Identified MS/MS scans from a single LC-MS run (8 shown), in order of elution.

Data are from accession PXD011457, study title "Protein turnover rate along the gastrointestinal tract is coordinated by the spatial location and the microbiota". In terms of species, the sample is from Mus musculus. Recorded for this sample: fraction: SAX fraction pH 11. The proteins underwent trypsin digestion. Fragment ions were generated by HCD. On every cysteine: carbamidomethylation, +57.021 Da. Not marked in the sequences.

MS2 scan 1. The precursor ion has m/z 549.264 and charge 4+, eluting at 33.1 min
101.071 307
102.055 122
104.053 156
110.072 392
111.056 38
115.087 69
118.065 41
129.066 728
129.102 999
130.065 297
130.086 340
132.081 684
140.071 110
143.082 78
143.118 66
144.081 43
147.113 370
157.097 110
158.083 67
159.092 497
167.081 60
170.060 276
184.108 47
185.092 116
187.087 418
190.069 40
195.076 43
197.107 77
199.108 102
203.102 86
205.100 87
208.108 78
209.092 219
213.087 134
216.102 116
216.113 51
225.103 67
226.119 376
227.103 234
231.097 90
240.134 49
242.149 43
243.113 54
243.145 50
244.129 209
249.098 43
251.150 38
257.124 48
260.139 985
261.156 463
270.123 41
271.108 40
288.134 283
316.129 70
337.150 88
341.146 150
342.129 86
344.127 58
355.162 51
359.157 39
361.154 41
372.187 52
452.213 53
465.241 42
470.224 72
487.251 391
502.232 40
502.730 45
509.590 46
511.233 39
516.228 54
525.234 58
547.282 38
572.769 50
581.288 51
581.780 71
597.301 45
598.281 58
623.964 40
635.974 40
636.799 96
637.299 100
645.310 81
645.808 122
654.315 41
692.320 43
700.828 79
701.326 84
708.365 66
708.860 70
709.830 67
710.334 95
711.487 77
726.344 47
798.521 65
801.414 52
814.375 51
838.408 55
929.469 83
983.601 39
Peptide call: TWETMQHERHLQQPENK picked at isotope +2 (confidence 85%) or something else (confidence 15%)
Elemental formula: C93H142N30O30S
Calculated mass: 2191.0229 Da
Order not shown by the fragments: T1-W2, E3-Q6, H7-L11, P14-E15
Peaks accounted for: immonium Q = 101.071, immonium E = 102.055, immonium M = 104.053, immonium H = 110.072, y1-H2O = 129.102, y1-NH3 = 130.086, y1 = 147.113, immonium W = 159.092, y3-NH3++ = 187.087, y2-H2O = 243.145, y4++ = 244.129, a2 = 260.139, y2 = 261.156, b2-H2O = 270.123, b2 = 288.134, internal QPE-H2O = 337.150, internal PEN = 341.146, internal QPE = 355.162, internal TMQ = 361.154, y6++ = 372.187, y4-NH3 = 470.224, y4 = 487.251, y5-H2O = 597.301, y5-NH3 = 598.281, y11++ = 708.365, y11++ 13C = 708.860, y6-NH3 = 726.344

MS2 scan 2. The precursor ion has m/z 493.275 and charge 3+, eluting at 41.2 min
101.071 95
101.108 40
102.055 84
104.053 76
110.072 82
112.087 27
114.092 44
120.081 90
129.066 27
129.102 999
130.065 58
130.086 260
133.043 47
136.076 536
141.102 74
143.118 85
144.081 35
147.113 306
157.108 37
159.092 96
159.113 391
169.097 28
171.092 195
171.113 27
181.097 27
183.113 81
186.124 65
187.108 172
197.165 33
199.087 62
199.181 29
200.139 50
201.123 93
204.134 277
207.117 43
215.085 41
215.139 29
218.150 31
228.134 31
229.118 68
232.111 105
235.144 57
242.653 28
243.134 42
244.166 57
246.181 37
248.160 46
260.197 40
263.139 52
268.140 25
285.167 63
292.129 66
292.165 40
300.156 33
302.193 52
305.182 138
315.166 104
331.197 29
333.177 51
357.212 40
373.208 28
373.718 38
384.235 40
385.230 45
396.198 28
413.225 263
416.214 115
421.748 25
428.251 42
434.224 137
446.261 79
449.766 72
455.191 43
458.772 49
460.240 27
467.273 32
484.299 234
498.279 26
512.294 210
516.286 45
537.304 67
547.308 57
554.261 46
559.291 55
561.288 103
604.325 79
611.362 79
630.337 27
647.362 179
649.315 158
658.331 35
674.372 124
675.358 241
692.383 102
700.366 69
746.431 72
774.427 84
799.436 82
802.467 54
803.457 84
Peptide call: RQQVYKLDLEGK picked at isotope +1 (confidence 90%)
Elemental formula: C65H109N19O20
Calculated mass: 1475.8096 Da
Order not shown by the fragments: R1-Q2
Peaks accounted for: immonium Q = 101.071, immonium K = 101.108, immonium E = 102.055, immonium R-NH3 = 112.087, y1-H2O = 129.102, y1-NH3 = 130.086, immonium Y = 136.076, y1 = 147.113, y2-H2O = 186.124, y2-NH3 = 187.108, y2 = 204.134, b3++ = 207.117, b2-NH3 = 268.140, b2 = 285.167, internal LEG = 300.156, y3-H2O = 315.166, y3 = 333.177, internal KLD = 357.212, a3 = 385.230, b3-NH3 = 396.198, b3 = 413.225, y4-H2O = 428.251, y4 = 446.261, b7-H2O++ = 449.766, b7++ = 458.772, a4 = 484.299, b4 = 512.294, b8++ = 516.286, y5 = 561.288, a5 = 647.362, b5-NH3 = 658.331, y6 = 674.372, b5 = 675.358, y7 = 802.467, b6 = 803.457

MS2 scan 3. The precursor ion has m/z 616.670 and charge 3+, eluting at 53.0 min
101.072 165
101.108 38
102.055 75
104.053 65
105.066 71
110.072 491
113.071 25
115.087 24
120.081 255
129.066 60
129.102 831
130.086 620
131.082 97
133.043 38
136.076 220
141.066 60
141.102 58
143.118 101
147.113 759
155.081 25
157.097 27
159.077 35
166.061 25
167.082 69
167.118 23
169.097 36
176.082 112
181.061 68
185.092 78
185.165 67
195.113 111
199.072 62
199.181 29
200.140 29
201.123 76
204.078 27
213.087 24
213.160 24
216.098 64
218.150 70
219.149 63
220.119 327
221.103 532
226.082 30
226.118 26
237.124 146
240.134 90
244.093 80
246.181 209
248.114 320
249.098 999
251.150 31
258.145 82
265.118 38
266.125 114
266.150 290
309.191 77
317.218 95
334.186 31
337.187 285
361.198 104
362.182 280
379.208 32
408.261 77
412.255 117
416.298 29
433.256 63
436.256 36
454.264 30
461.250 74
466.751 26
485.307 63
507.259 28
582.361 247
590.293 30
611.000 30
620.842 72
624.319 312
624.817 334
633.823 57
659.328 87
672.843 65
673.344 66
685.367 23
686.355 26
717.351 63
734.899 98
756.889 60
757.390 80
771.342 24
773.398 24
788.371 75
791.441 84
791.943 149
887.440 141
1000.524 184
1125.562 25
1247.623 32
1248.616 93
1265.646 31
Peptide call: QHLVEVRSMANPPAAVK picked at isotope +1 (confidence 99%)
Elemental formula: C80H135N25O23S
Calculated mass: 1845.9883 Da
Order not shown by the fragments: Q1-H2, V6-N11, P13-A14
Peaks accounted for: a1 = 101.072, immonium K = 101.108, immonium E = 102.055, immonium M = 104.053, immonium H = 110.072, y1-H2O = 129.102, y1-NH3 = 130.086, internal PA-CO = 141.102, y1 = 147.113, internal PP-CO = 167.118, internal PA = 169.097, internal LV-CO = 185.165, internal PP = 195.113, internal LV = 213.160, internal PAA = 240.134, y2 = 246.181, b2-H2O = 248.114, b2-NH3 = 249.098, internal HL = 251.150, b2 = 266.125, internal PPA = 266.150, y3 = 317.218, internal PPAA = 337.187, b3-H2O = 361.198, b3-NH3 = 362.182, b3 = 379.208, internal PPAAV = 436.256, b4-NH3 = 461.250, b8-NH3++ = 466.751, y5 = 485.307, y6 = 582.361, b5-NH3 = 590.293, y12++ = 620.842, b11-H2O++ = 624.319, b11-H2O++ 13C = 624.817, b12-H2O++ = 672.843, b12-NH3++ = 673.344, y13++ = 685.367, y14++ = 734.899, b14-H2O++ = 756.889, b14-H2O++ 13C = 757.390, y15++ = 791.441, y15++ 13C = 791.943, b11-H2O = 1247.623, b11-NH3 = 1248.616, b11 = 1265.646

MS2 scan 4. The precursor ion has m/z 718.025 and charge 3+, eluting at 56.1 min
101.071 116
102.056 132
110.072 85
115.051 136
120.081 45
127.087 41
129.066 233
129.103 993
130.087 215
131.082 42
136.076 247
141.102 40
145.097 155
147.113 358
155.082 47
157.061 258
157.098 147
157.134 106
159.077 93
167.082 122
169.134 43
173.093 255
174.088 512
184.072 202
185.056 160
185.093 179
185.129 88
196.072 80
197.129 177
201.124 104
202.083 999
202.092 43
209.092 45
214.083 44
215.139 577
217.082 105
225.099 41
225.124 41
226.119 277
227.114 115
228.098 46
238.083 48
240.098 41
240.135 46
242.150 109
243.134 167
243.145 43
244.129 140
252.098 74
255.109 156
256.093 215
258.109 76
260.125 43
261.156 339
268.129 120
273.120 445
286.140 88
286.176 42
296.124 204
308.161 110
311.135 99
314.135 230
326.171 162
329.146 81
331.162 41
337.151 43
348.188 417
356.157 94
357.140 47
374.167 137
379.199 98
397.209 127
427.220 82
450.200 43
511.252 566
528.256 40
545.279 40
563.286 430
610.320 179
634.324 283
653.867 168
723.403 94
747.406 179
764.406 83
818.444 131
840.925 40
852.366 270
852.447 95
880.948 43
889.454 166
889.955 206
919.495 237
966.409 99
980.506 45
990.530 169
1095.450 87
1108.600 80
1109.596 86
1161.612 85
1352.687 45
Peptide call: NSATPSELNEKQELVYSNK picked at isotope +1 (confidence 99%)
Elemental formula: C91H147N25O35
Calculated mass: 2150.0491 Da
Order not shown by the fragments: N1-S2, S6-E10
Peaks accounted for: immonium Q = 101.071, immonium E = 102.056, y1-H2O = 129.103, y1-NH3 = 130.087, y2++ = 131.082, immonium Y = 136.076, y1 = 147.113, a2 = 174.088, b2-H2O = 184.072, b2-NH3 = 185.056, b2 = 202.083, y2-H2O = 243.145, y2-NH3 = 244.129, b3-H2O = 255.109, b3-NH3 = 256.093, internal SAT = 260.125, y2 = 261.156, internal TPS-H2O = 268.129, b3 = 273.120, internal TPS = 286.140, internal PSE-H2O = 296.124, internal PSE = 314.135, y3-NH3 = 331.162, y3 = 348.188, b4-H2O = 356.157, b4-NH3 = 357.140, b4 = 374.167, internal PSEL = 427.220, y4 = 511.252, y5 = 610.320, y6 = 723.403, y14++ = 840.925, y7 = 852.447, y15-NH3++ = 880.948, y15++ = 889.454, y15++ 13C = 889.955, y8 = 980.506, y9 = 1108.600, y9 13C = 1109.596

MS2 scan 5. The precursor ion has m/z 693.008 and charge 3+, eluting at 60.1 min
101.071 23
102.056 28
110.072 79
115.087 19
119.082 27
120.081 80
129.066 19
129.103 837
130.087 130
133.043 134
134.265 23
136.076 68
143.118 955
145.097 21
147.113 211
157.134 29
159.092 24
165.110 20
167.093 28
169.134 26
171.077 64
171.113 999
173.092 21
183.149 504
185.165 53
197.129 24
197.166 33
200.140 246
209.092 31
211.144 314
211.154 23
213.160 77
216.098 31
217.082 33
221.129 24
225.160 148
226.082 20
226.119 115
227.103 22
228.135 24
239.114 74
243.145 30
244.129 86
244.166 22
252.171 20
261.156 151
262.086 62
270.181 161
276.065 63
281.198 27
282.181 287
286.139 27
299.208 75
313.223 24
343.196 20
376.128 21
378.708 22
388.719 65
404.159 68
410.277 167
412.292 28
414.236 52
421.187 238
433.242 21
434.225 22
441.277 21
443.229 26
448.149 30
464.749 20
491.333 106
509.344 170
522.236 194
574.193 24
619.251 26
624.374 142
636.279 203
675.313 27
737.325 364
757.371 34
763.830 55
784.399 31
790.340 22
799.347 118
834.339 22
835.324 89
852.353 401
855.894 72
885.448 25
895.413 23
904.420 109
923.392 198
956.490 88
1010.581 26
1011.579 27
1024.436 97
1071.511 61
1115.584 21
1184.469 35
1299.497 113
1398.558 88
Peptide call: GIVPLAKVDCTAN(deam)TNTCNK (confidence 99%)
Elemental formula: C85H145N25O31S2
Calculated mass: 2075.9980 Da
Order not shown by the fragments: G1-I2
Peaks accounted for: y1-H2O = 129.103, y1-NH3 = 130.087, immonium C(cam) = 133.043, a2 = 143.118, internal TA-CO = 145.097, y1 = 147.113, internal VP-CO = 169.134, b2 = 171.113, internal TA = 173.092, internal PL-CO = 183.149, internal IV-CO = 185.165, internal VP = 197.129, internal AK = 200.140, internal PL = 211.144, internal IV = 213.160, internal TN = 216.098, internal N(deam)T = 217.082, y2-H2O = 243.145, y2-NH3 = 244.129, b3-H2O = 252.171, y2 = 261.156, internal CT = 262.086, b3 = 270.181, internal DC = 276.065, internal PLA = 282.181, internal AKV = 299.208, internal LAK = 313.223, internal KVD = 343.196, internal NTC = 376.128, y3-NH3 = 404.159, internal PLAK = 410.277, internal LAKV = 412.292, internal AKVD = 414.236, y3 = 421.187, internal DCTA = 448.149, internal PLAKV = 509.344, y4 = 522.236, y5-NH3 = 619.251, internal PLAKVD = 624.374, y5 = 636.279, y6 = 737.325, y13++ = 763.830, y14-H2O++ = 790.340, y14++ = 799.347, y7-H2O = 834.339, y7-NH3 = 835.324, y7 = 852.353, y15++ = 855.894, y16-H2O++ = 895.413, y16++ = 904.420, y8 = 923.392, y9 = 1024.436, y10 = 1184.469, y11 = 1299.497, y12 = 1398.558

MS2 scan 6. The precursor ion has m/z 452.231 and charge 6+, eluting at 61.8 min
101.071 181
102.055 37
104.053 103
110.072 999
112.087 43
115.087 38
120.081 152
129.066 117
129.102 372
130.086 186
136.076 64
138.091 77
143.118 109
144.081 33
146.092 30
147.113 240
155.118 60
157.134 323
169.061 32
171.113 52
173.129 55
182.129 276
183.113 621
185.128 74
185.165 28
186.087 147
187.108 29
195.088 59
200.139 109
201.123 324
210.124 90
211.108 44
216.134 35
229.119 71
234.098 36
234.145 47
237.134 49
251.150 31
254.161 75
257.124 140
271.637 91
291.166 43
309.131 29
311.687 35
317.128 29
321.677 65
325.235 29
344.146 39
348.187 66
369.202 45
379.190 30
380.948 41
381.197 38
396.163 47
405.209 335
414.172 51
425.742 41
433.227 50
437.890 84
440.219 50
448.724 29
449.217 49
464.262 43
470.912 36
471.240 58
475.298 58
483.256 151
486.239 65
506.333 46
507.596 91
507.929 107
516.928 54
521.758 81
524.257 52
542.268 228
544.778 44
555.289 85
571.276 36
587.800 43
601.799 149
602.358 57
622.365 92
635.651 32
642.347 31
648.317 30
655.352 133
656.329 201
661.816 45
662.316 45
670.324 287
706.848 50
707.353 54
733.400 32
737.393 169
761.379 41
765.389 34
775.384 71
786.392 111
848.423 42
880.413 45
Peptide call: QVPRVSDDVYRNHVAGQMLHGGGSK picked at isotope +1 (confidence 85%) or QVPRVSDDVYRN(deam)HVAGQMLHGGGSK (confidence 10%)
A deamidated peptide is hard to tell from a heavier isotope of the unmodified one.
Elemental formula: C114H183N39O36S
Calculated mass: 2706.3409 Da
Order not shown by the fragments: Q1-Y10, R11-H13, G16-Q17
Peaks accounted for, assuming the first: a1 = 101.071, immonium M = 104.053, immonium H = 110.072, immonium R-NH3 = 112.087, y1-H2O = 129.102, y1-NH3 = 130.086, immonium Y = 136.076, y1 = 147.113, a2 = 200.139, b2-H2O = 210.124, b2-NH3 = 211.108, y2-H2O = 216.134, y2 = 234.145, internal AGQ = 257.124, y6++ = 271.637, y3 = 291.166, internal HGGG = 309.131, internal GQM = 317.128, y4 = 348.187, y12+++ = 381.197, y5 = 405.209, b8-H2O++ = 440.219, y9-H2O++ = 448.724, b4-NH3 = 464.262, y10++ = 486.239, y15+++ = 516.928, y11++ = 521.758, y6-H2O = 524.257, y6 = 542.268, internal PRVSD = 555.289, internal YRNH = 571.276, y7 = 655.352, b12-NH3++ = 706.848, b12-NH3++ 13C = 707.353, b7-NH3 = 765.389, b13-NH3++ = 775.384, y8 = 786.392, b8-NH3 = 880.413

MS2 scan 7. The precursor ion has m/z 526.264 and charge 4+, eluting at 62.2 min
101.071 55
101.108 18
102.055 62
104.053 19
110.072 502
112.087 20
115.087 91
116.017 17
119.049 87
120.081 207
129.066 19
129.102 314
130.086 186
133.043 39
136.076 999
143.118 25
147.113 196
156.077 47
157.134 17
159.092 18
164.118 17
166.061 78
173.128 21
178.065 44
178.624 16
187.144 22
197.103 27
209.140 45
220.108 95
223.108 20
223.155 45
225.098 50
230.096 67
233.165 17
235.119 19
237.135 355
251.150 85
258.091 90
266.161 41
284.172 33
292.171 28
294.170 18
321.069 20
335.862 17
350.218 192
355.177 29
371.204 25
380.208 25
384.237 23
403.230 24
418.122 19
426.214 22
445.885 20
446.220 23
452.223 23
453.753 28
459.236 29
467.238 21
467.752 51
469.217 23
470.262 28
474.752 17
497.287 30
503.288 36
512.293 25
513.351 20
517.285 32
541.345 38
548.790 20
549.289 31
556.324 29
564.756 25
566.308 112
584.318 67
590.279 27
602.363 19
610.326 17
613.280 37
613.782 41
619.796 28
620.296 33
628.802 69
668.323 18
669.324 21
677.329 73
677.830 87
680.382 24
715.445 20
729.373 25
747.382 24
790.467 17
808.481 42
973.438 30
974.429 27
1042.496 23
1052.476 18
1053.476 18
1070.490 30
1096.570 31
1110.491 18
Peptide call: VHLFSYPCCQPRALSHK picked at isotope +2 (confidence 99%)
Elemental formula: C93H142N28O24S2
Calculated mass: 2099.0193 Da
Order not shown by the fragments: V1-H2, C9-Q10, P11-L14
Peaks accounted for: immonium Q = 101.071, immonium K = 101.108, immonium H = 110.072, immonium R-NH3 = 112.087, immonium F = 120.081, y1-H2O = 129.102, y1-NH3 = 130.086, immonium C(cam) = 133.043, immonium Y = 136.076, y1 = 147.113, internal SH-CO = 197.103, a2 = 209.140, internal HL-CO = 223.155, internal SH = 225.098, internal PC-CO = 230.096, b2 = 237.135, internal HL = 251.150, internal PC = 258.091, y2-H2O = 266.161, y2 = 284.172, internal CC = 321.069, b3 = 350.218, y3 = 371.204, internal PCC = 418.122, b4 = 497.287, y9++ = 548.790, y9++ 13C = 549.289, a5 = 556.324, b5-H2O = 566.308, b5 = 584.318, y10-H2O++ = 619.796, y10-H2O++ 13C = 620.296, y10++ = 628.802, y11-H2O++ = 668.323, y11++ = 677.329, y11++ 13C = 677.830, b6-H2O = 729.373, b6 = 747.382, y7-H2O = 790.467, y7 = 808.481, y9 = 1096.570

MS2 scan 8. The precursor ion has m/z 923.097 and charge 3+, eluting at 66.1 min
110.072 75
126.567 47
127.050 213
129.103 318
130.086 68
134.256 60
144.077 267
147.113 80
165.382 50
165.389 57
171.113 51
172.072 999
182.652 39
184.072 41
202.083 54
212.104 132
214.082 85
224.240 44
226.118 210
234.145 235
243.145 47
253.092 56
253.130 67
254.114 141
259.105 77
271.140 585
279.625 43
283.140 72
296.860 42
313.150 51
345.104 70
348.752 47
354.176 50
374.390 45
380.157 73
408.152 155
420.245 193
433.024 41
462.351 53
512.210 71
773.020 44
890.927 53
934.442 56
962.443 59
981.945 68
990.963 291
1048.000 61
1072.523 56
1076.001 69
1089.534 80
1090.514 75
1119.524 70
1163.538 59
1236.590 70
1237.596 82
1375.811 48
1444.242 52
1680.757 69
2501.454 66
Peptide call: NGVGNSSGLGGSVN(deam)DDVFSSSRHDSVSK picked at isotope +1 (confidence 90%)
Elemental formula: C111H176N36O47
Calculated mass: 2765.2489 Da
Order not shown by the fragments: N1-G2, G4-S6, G8-L9, G11-V13, N14-V17, S19-D24, S25-V26
Peaks accounted for: immonium H = 110.072, y1-H2O = 129.103, y1-NH3 = 130.086, a2 = 144.077, y1 = 147.113, internal GL = 171.113, b2 = 172.072, internal NS-H2O = 184.072, internal NS = 202.083, y2 = 234.145, a3 = 243.145, internal HD = 253.092, b3-H2O = 253.130, b3-NH3 = 254.114, internal GNS = 259.105, b3 = 271.140, y4 = 420.245, b6-NH3 = 512.210, y18++ = 962.443, y19-H2O++ = 981.945, y19++ = 990.963, y10-NH3 = 1072.523, y21++ = 1076.001, y10 = 1089.534, y22++ = 1119.524, y11 = 1236.590, y11 13C = 1237.596, y15 = 1680.757